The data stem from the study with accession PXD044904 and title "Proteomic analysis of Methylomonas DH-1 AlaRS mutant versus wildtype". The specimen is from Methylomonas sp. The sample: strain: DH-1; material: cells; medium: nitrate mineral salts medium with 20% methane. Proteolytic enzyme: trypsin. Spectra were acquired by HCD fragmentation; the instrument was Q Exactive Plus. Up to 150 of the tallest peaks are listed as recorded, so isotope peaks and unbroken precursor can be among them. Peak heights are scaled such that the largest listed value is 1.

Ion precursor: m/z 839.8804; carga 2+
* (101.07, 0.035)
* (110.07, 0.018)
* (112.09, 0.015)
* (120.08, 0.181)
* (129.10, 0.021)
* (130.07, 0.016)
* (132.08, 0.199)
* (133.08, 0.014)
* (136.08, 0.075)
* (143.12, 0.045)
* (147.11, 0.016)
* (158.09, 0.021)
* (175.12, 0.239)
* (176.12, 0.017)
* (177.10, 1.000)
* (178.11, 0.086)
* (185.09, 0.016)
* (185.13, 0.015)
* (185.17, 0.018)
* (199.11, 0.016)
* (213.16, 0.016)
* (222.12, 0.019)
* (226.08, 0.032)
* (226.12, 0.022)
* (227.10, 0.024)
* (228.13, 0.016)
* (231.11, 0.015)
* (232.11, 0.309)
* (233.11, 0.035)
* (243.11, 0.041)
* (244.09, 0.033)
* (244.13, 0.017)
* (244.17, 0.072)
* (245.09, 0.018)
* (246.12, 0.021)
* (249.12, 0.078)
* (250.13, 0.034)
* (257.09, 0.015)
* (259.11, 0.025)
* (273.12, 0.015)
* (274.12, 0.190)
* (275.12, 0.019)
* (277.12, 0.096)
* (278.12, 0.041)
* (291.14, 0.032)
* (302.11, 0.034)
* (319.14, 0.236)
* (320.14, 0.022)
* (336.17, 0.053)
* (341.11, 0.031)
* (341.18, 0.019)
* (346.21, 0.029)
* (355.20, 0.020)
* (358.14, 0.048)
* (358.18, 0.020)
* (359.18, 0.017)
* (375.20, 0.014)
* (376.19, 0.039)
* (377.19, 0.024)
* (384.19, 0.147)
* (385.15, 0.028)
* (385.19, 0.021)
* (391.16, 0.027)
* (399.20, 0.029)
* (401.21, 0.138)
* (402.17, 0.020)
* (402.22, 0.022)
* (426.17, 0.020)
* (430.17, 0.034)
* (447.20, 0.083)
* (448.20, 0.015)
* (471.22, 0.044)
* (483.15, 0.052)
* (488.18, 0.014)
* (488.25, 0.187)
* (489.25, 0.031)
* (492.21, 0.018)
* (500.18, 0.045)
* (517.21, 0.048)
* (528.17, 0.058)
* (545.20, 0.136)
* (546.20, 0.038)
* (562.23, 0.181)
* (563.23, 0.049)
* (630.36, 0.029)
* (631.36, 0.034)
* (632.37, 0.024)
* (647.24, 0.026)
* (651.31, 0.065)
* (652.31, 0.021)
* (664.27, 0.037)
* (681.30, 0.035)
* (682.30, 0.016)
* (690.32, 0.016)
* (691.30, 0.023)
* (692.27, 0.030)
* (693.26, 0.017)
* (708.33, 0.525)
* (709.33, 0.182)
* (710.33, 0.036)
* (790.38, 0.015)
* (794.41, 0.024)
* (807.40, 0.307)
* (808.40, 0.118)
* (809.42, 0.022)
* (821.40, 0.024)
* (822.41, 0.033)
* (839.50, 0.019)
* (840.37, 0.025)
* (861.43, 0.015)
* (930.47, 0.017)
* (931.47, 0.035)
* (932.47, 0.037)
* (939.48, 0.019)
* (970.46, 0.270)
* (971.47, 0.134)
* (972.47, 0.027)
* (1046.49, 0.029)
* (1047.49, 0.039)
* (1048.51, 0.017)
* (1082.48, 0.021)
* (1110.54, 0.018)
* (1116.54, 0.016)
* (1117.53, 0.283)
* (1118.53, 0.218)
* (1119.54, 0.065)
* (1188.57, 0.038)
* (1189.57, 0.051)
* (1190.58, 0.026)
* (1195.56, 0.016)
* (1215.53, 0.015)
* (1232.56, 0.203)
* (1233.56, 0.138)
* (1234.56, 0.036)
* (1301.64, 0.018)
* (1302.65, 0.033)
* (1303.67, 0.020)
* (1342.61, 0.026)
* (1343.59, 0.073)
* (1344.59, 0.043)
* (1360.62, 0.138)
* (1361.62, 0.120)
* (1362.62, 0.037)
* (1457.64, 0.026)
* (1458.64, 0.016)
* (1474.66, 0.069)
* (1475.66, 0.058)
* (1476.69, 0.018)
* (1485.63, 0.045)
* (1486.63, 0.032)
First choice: (+57.02)-FNQDFYVGYSPER
Certainty: 65%
Fragment annotation: 101.07 -> Q immonium | 112.09 -> R-NH3 immonium | 120.08 -> F immonium | 136.08 -> Y immonium | 158.09 -> y1-NH3 | 175.12 -> y1 | 176.12 -> y1 M+1 | 177.10 -> a1 | 178.11 -> a1 M+1 | 185.09 -> SP internal | 199.11 -> PE-CO internal | 227.10 -> PE internal | 243.11 -> NQ internal | 244.09 -> QD internal | 291.14 -> a2 | 302.11 -> b2-NH3 | 319.14 -> b2 | 320.14 -> b2 M+1 | 358.14 -> NQD internal | 384.19 -> y3-NH3 | 385.19 -> y3-NH3 M+1 | 391.16 -> QDF internal | 401.21 -> y3 | 426.17 -> DFY internal | 430.17 -> b3-NH3 | 447.20 -> b3 | 448.20 -> b3 M+1 | 471.22 -> y4-NH3 | 488.25 -> y4 | 489.25 -> y4 M+1 | 545.20 -> b4-NH3 | 546.20 -> b4-NH3 M+1 | 562.23 -> b4 | 563.23 -> b4 M+1 | 651.31 -> y5 | 652.31 -> y5 M+1 | 690.32 -> y6-H2O | 691.30 -> y6-NH3 | 692.27 -> b5-NH3 | 708.33 -> y6 | 709.33 -> y6 M+1 | 710.33 -> y6 M+2 | 790.38 -> y7-NH3 | 807.40 -> y7 | 808.40 -> y7 M+1 | 970.46 -> y8 | 971.47 -> y8 M+1 | 972.47 -> y8 M+2 | 1117.53 -> y9 | 1118.53 -> y9 M+1 | 1119.54 -> y9 M+2 | 1215.53 -> y10-NH3 | 1232.56 -> y10 | 1233.56 -> y10 M+1 | 1234.56 -> y10 M+2 | 1342.61 -> y11-H2O | 1343.59 -> y11-NH3 | 1344.59 -> y11-NH3 M+1 | 1360.62 -> y11 | 1361.62 -> y11 M+1 | 1362.62 -> y11 M+2 | 1457.64 -> y12-NH3 | 1458.64 -> y12-NH3 M+1 | 1474.66 -> y12 | 1475.66 -> y12 M+1